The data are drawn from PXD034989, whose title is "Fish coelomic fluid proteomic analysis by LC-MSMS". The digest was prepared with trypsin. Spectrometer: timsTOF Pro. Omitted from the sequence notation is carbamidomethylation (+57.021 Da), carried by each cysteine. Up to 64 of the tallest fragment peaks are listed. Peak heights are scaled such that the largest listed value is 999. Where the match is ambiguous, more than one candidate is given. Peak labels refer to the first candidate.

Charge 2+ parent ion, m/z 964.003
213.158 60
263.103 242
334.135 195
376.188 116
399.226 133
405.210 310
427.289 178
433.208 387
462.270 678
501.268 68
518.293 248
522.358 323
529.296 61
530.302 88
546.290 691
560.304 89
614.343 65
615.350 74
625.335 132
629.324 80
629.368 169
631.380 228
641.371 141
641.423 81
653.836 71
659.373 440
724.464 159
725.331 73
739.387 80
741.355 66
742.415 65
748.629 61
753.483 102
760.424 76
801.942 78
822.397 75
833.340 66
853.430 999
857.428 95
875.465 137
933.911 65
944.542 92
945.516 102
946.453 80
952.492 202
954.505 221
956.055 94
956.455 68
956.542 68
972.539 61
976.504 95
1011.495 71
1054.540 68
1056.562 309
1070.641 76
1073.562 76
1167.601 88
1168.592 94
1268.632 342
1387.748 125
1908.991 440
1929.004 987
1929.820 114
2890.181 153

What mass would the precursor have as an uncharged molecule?
Evaluating 2 × (m/z − 1.00728) gives 1925.991 Da.

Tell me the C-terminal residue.
K = lysine.

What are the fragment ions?
y4 = 462.270, y5 +Y = 625.335, y7 +PM = 853.430, y8 +V = 952.492, y10 +NT = 1167.601, y11 +T = 1268.632, b2 +FD = 263.103, b3 +A = 334.135, b4 +V = 433.208, b5 +L = 546.290, b6 +I = 659.373, b7 +T = 760.424, y13-17(2+) = 739.387, b6-18 = 641.371, b7-18 = 742.415, b8-17 = 857.428, b10-18 = 1056.562, a4 = 405.210, a5 = 518.293, a6 = 631.380, int. VL = 213.158, int. DAVL = 399.226, int. VLIT = 427.289

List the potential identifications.
  FDAVLITNTVPMYPAFK [99%]

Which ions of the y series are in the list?
y4, y5, y7, y8, y10 and y11.

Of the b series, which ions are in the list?
b2, b3, b4, b5, b6 and b7.

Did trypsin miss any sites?
The peptide contains none.

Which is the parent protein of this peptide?
Ectonucleotide pyrophosphatase/phosphodiesterase 2 (enpp2, A0A8C7RPN8, Oncorhynchus mykiss), residues 688 to 704 (other genes whose proteins hold it: 3).